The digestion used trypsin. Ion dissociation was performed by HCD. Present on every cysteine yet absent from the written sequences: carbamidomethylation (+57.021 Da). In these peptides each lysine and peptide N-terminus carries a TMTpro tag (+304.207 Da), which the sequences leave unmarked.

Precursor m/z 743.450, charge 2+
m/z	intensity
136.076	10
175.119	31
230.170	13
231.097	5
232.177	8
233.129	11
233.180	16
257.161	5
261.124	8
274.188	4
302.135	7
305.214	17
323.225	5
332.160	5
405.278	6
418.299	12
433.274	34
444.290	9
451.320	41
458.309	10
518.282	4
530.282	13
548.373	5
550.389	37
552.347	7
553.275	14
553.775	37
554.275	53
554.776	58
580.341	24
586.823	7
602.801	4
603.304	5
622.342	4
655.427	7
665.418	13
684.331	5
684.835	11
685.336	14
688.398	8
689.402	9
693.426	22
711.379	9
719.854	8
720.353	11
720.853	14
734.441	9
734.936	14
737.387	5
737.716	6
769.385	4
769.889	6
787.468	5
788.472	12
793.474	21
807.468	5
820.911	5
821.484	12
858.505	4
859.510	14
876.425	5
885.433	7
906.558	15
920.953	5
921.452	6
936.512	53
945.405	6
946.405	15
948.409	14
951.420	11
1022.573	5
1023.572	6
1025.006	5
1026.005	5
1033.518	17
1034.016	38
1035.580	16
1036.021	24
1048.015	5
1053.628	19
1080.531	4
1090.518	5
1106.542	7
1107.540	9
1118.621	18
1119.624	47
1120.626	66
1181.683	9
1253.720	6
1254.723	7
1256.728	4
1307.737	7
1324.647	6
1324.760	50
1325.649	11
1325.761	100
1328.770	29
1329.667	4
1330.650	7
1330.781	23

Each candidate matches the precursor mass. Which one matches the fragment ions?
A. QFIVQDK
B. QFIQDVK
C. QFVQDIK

B, which is QFIQDVK. Count the b and y ions that match: 8 for A, 12 for B and 7 for C.

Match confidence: 0.99
Ions assigned:
b(5)	936.51
y(1)	451.32
y(2)	550.39
b(1)	433.27
b(2)	580.34
b(3)	693.43
y(4)	793.47
y(6)	1053.63
tag ion	305.21
b(6)	1035.58
y(5)	906.56
precursor-NH3++	734.94
y(3)	665.42
b(4)	821.48
precursor-H2O++	734.44
a(2)	552.35
a(1)	405.28